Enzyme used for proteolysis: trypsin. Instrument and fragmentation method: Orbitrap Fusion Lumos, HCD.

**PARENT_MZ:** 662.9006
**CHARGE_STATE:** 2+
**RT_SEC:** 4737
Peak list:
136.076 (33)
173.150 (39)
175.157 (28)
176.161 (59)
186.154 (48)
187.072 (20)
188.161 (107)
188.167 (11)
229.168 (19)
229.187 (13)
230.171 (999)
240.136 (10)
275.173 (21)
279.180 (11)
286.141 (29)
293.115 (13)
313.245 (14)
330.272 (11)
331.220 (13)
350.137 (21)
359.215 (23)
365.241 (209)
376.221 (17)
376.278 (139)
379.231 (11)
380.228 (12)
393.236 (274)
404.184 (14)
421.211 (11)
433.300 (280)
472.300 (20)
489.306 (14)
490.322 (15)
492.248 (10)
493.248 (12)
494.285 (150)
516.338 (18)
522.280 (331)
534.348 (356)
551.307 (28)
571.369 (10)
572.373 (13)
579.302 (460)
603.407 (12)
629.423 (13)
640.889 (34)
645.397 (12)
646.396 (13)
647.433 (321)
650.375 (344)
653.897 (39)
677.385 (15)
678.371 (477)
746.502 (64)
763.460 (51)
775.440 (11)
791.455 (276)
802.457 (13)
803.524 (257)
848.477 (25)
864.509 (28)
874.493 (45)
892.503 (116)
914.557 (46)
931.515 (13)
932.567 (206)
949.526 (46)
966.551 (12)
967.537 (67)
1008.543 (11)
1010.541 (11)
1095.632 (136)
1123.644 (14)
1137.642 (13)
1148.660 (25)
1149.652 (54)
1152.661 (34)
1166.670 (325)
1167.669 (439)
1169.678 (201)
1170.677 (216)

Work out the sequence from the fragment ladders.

The neutral mass calculated from the precursor m/z 662.9006 and charge 2+ is 1323.787 Da.

We read the y series from the C-terminus, starting from water plus a proton (19.018):
y1 376.278: +357.260 = K(+229.16)
y2 433.300: +57.022 = G
y3 534.348: +101.048 = T
y4 647.433: +113.085 = L/I
y5 746.502: +99.069 = V
y6 803.524: +57.022 = G
y7 932.567: +129.043 = E
MH+ minus the last y ion: 392.23 = Y with the terminal +229.16

b series | from N-terminus | start H+ (1.007):
b1 393.236: +392.229 = Y with the terminal +229.16
b2 522.280: +129.044 = E
b3 579.302: +57.022 = G
b4 678.371: +99.069 = V
b5 791.455: +113.084 = L/I
b6 892.503: +101.048 = T
b7 949.526: +57.023 = G
Delta (MH+ - H2O - last b): 357.26 = K(+229.16)

For the matched peptide, [TMT6plex]-YEGVLTGK[TMT6plex], the calculated mass is 1323.780 Da. The ladders do not distinguish L from I.

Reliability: 0.99
Interpreted peaks: 136.076: Imm-Y, 187.072: internal EG, 230.171: tag ion, 286.141: internal EGV, 365.241: a1, 376.278: y1, 393.236: b1, 433.300: y2, 494.285: a2, 516.338: y3-H2O, 522.280: b2, 534.348: y3, 551.307: a3, 579.302: b3, 629.423: y4-H2O, 647.433: y4, 650.375: a4, 653.897: precursor-H2O++, 678.371: b4, 746.502: y5, 763.460: a5, 791.455: b5, 803.524: y6, 864.509: a6, 874.493: b6-H2O, 892.503: b6, 914.557: y7-H2O, 931.515: b7-H2O, 932.567: y7, 949.526: b7